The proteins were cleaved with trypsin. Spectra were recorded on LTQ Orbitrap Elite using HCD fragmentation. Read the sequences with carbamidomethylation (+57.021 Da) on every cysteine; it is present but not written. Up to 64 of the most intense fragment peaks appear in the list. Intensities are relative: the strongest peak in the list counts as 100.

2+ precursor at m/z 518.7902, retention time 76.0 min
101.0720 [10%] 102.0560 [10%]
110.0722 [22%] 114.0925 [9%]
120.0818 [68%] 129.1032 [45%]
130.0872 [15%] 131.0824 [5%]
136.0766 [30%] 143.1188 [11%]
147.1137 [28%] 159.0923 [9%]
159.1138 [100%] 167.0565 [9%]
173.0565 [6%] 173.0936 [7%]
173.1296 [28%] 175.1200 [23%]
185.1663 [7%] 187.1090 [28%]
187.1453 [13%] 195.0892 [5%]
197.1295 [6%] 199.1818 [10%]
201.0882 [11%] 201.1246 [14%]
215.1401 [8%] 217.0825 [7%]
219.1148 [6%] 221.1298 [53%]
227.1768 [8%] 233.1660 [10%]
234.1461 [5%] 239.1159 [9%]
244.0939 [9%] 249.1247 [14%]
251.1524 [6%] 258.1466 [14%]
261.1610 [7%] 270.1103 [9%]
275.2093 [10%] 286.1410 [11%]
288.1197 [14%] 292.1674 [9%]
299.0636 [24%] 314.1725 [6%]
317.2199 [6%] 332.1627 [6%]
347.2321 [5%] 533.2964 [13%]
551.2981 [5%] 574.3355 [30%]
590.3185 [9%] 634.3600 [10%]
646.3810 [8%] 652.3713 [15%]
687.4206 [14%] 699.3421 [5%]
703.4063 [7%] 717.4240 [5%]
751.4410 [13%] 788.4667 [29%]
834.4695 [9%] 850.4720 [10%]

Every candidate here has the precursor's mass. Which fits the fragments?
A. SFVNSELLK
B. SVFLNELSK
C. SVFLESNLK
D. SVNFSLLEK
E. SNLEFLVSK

B: SVFLNELSK. b and y ions matched: 2 for A, 7 for B, 5 for C, 3 for D and 2 for E.

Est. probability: 0.99
Ion assignments: y1 at 147.1137 | y2 at 234.1461 | y3 at 347.2321 | y5 at 590.3185 | y6 at 703.4063 | y7 at 850.4720 | b2 at 187.1090 | y1-H2O at 129.1032 | y1-NH3 at 130.0872 | a2 at 159.1138 | imm(E) at 102.0560 | imm(F) at 120.0818